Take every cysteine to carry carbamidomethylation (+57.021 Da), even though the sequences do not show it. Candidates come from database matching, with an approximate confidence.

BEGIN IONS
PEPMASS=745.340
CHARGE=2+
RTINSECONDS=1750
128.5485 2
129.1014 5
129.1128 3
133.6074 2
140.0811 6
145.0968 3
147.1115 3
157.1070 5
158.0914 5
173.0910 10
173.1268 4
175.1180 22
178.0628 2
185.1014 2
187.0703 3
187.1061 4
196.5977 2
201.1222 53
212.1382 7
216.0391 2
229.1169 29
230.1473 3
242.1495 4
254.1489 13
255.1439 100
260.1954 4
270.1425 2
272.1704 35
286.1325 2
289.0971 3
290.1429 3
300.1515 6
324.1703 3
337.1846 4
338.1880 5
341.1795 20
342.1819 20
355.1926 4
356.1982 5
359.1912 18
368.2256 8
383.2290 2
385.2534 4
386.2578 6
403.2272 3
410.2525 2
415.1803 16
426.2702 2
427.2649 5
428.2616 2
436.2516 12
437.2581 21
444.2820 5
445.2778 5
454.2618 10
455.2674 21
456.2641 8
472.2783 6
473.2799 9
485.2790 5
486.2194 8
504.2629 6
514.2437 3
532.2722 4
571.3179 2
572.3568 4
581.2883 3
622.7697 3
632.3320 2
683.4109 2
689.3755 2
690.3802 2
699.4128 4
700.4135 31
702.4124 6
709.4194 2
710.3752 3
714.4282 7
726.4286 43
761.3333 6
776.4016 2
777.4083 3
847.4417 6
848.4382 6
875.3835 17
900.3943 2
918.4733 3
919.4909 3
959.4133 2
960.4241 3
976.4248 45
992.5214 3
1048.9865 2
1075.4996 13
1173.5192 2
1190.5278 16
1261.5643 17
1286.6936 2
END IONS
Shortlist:
#1 DIADVTNNDEIDR (confidence 99%)
Elemental formula: C59H96N18O27
Monoisotopic mass: 1488.6692 Da
Bond coverage: 10 of 12
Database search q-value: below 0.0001
Order taken from the database: D1-I2, N8-D9
Marked peaks: 129.1128: imm(R) | 157.1070: y1-H2O | 158.0914: y1-NH3 | 175.1180: y1 | 201.1222: a2 | 229.1169: b2 | 290.1429: y2 | 300.1515: b3 | 403.2272: y3 | 415.1803: b4 | 514.2437: b5 | 532.2722: y4 | 622.7697: y11-NH3²⁺ | 761.3333: y6 | 875.3835: y7 | 959.4133: y8-NH3 | 976.4248: y8 | 1075.4996: y9 | 1173.5192: y10-NH3 | 1190.5278: y10 | 1261.5643: y11

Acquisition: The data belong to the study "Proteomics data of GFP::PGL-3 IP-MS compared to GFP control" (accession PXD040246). The sample comes from Caenorhabditis elegans. The sample: material: embryos; treatment: heat stress (26 °C); extract: GFP-Trap immunoprecipitation. The sample was digested using trypsin. Spectra were recorded on Orbitrap Exploris 480 using HCD fragmentation.